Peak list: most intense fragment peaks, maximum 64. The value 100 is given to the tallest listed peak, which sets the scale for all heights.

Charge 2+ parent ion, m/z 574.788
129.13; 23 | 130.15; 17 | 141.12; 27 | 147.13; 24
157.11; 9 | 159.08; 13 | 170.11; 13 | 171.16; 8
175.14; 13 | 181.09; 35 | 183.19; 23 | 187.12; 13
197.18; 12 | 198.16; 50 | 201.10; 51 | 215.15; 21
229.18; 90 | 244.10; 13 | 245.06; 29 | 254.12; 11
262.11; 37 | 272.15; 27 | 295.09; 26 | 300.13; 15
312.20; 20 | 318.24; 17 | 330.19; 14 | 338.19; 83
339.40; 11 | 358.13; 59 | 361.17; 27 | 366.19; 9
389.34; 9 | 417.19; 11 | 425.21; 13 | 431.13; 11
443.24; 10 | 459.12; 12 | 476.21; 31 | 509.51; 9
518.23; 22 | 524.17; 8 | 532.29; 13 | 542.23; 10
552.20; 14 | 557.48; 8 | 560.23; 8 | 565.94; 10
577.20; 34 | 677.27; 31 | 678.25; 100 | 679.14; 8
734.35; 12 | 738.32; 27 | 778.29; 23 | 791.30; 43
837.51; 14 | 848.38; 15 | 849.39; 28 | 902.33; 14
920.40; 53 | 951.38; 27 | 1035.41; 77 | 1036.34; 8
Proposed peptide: IDEITTDVDK
Posterior probability: 0.99
Modifications: none
Theoretical neutral mass: 1147.5608 Da
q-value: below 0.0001
Peaks accounted for: 147.13: y(1), 262.11: y(2), 361.17: y(3), 476.21: y(4), 577.20: y(5), 678.25: y(6), 791.30: y(7), 920.40: y(8), 1035.41: y(9), 518.23: y(9)^2, 229.18: b(2), 358.13: b(3), 129.13: y(1)-H2O, 244.10: y(2)-H2O, 245.06: y(2)-NH3, 459.12: y(4)-NH3, 560.23: y(5)-NH3, 201.10: a(2), 330.19: a(3), 443.24: a(4), 565.94: parent-H2O^2, 679.14: y(6) isotope, 1036.34: y(9) isotope

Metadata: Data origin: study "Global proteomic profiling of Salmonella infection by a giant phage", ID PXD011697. The sample is from Salmonella phage SPN3US. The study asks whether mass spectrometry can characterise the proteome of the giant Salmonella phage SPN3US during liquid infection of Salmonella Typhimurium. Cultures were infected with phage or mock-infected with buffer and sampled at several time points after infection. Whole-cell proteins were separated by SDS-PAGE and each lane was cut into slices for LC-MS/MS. The sample: material: cells; medium: M9CA medium with glucose. Digestion was done with trypsin. The data come from Orbitrap Fusion Lumos. Fragment masses are of low resolution, good to about 0.5 m/z.